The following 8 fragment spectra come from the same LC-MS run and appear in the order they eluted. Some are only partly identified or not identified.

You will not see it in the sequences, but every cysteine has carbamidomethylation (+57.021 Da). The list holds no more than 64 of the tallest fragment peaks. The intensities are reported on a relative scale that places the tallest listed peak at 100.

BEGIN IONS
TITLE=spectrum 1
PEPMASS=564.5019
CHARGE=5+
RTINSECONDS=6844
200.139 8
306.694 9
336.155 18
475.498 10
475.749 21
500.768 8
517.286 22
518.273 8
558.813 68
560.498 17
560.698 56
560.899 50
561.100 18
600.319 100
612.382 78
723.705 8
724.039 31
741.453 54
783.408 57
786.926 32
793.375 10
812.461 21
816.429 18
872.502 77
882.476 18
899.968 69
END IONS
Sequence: QVIGHLANANPEYRHPFMIERPVK via the M+2 peak (0.85); other (0.15)
Intensity explained: 73%
Protein: ATP synthase gamma chain (atpG, Q88BX3)
Interpreted peaks: 200.139: a2 | 500.768: b10-18(2+) | 517.286: b5-18 | 518.273: b5-17 | 558.813: y9(2+) | 560.498: parent-18(5+) | 560.698: parent-17(5+) | 560.899: parent-17(5+) isotope | 561.100: parent-17(5+) 2nd isotope | 600.319: y14(3+) | 723.705: y18(3+) | 724.039: y18(3+) isotope | 741.453: y6 | 786.926: y12(2+) | 816.429: b8-17 | 872.502: y7 | 899.968: y14(2+)

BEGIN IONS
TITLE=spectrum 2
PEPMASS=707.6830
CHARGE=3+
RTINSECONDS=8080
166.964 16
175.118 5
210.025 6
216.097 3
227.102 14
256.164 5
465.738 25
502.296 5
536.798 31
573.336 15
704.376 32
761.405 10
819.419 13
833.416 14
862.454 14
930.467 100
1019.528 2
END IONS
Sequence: AAIANYQGSVSQPEMAVVER via the M+1 peak (0.45); AAIAN[Deamidated]YQGSVSQPEMAVVER (0.30); AAIANYQ[Deamidated]GSVSQPEMAVVER (0.05); AAIANYQGSVSQ[Deamidated]PEMAVVER (0.05)
Deamidation and a 13C precursor both add about 1 Da.
Protein: Signal peptidase I (lepB, Q88MY6)
Interpreted peaks (first sequence): 175.118: y1 | 216.097: int SQ | 227.102: int PE | 256.164: b3 | 465.738: y8(2+) | 502.296: y4 | 573.336: y5 | 704.376: y6 | 833.416: y7 | 930.467: y8

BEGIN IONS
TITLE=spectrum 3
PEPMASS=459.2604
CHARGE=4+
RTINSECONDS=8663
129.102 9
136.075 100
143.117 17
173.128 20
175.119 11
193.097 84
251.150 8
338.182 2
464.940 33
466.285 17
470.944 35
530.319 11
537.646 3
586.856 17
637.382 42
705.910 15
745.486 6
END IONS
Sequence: GYSIHTLQTTVLSVRR via the M+3 peak (0.90)
Intensity explained: 80%
Protein: NAD-specific glutamate dehydrogenase (gdhB, Q88L55)
Interpreted peaks: 136.075: immonium Y | 175.119: y1 | 193.097: a2 | 251.150: int IH | 338.182: int SIH | 466.285: y8(2+) | 470.944: y12(3+) | 530.319: y9(2+) | 537.646: y14(3+) | 586.856: y10(2+) | 637.382: y11(2+) | 705.910: y12(2+)

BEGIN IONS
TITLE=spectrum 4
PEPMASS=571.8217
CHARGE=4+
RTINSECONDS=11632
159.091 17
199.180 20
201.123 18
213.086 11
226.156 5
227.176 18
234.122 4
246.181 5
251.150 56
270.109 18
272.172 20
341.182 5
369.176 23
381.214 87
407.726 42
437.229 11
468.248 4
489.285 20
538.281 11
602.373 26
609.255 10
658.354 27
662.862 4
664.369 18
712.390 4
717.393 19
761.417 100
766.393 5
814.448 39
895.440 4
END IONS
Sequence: ILEQDLAQLKGDVVPGDVVFK via the M+1 peak (0.90)
Intensity explained: 46%
Protein: Alanine--tRNA ligase (alaS, Q88EI8)
Interpreted peaks: 199.180: a2 | 227.176: b2 | 270.109: int PGD | 369.176: int VPGD | 381.214: y7(2+) | 468.248: int PGDVV | 662.862: b12(2+) | 664.369: y6 | 712.390: b6 | 761.417: y7

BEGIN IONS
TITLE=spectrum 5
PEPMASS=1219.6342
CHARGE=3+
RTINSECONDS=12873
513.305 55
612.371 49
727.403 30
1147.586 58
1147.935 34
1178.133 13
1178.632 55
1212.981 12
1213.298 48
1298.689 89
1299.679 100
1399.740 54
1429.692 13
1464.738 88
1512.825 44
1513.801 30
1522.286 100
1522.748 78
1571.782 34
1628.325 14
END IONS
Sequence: VN[Deamidated]GKLVDACDIIDSDATLQIITPKDEEGLEIIR via the M+2 peak (0.75); VDGKLVDACDLISNDATLQIITPKDEEGLEIIR via the M+3 peak (0.15)
Interpreted peaks (first sequence): 513.305: b5 | 612.371: b6 | 727.403: b7 | 1178.632: y21(2+) | 1212.981: parent-18(3+) | 1213.298: parent-17(3+) | 1298.689: y11 | 1299.679: b12 | 1399.740: y12 | 1464.738: y26(2+) | 1512.825: y13 | 1522.286: y27(2+) | 1571.782: y28(2+) | 1628.325: y29(2+)

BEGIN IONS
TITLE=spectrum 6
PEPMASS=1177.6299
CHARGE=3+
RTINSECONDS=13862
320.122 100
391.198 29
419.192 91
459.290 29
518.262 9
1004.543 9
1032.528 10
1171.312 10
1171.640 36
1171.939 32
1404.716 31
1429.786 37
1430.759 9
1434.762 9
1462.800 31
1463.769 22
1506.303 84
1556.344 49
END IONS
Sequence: GFDVVSGGTQNHLFLLSLIKQEISGKDADAALGK via the M+2 peak (0.60); other (0.40)
Interpreted peaks: 320.122: b3 | 391.198: a4 | 419.192: b4 | 459.290: y5 | 518.262: b5 | 1032.528: y11 | 1462.800: y28(2+) | 1506.303: y29(2+)

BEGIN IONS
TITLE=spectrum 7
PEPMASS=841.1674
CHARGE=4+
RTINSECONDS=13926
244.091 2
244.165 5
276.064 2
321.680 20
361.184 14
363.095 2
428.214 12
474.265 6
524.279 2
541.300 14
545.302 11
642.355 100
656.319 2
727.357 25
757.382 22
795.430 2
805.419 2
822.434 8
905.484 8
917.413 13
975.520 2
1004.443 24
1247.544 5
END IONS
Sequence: SLIPHLFDGKLPDFNLGTFN[Deamidated]GASCDPALADR via the M+2 peak (0.75); SLIPHLFDGKLPDFNLGTFNGASCDPALADR via the M+3 peak (0.05); SLIPHLFDGKLPDFN[Deamidated]LGTFNGASCDPALADR via the M+2 peak (0.05)
Deamidation and a 13C precursor both add about 1 Da.
Protein: N-formylglutamate deformylase (hutG, Q88D00)
Interpreted peaks (first sequence): 244.091: int N[Deamidated]GA | 276.064: int CD | 321.680: y6(2+) | 361.184: y3 | 363.095: int SCD | 474.265: y4 | 545.302: y5 | 642.355: y6 | 757.382: y7 | 905.484: b8-18 | 917.413: y8 | 1004.443: y9

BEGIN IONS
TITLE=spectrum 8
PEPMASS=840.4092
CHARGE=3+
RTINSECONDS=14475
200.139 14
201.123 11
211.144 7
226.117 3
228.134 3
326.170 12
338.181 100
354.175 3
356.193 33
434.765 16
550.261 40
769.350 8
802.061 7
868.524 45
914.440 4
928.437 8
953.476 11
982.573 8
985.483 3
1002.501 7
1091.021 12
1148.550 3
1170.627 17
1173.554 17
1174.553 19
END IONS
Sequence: DWRNDIEGLGTLFSNHIPDYR via the M+1 peak (0.50); DWRNDIEGLGTLFSNHLPDYR via the M+1 peak (0.20); DWRNDVEGLATLFSNHIPDYR via the M+1 peak (0.15)
Interpreted peaks (first sequence): 211.144: int IP | 228.134: int GLG | 326.170: int IPD | 338.181: y2 | 550.261: y4 | 914.440: y7 | 928.437: b16(2+) | 1091.021: b19(2+) | 1148.550: y9

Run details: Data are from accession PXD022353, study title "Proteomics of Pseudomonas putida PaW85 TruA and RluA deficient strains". Material from Pseudomonas putida KT2440 was analysed. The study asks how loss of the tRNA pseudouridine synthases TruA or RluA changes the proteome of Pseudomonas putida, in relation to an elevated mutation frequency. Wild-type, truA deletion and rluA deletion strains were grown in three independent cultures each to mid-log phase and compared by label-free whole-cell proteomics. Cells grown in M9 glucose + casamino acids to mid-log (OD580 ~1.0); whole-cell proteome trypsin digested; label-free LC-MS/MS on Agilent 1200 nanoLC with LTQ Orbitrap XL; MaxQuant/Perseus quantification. Experimental condition: strain: PaW85 (KT2440 isogenic); material: whole cells; genotype: truA deletion; medium: M9 glucose + casamino acids; time: mid-log phase. Protease for the digest: trypsin. The mass spectrometer was LTQ Orbitrap XL.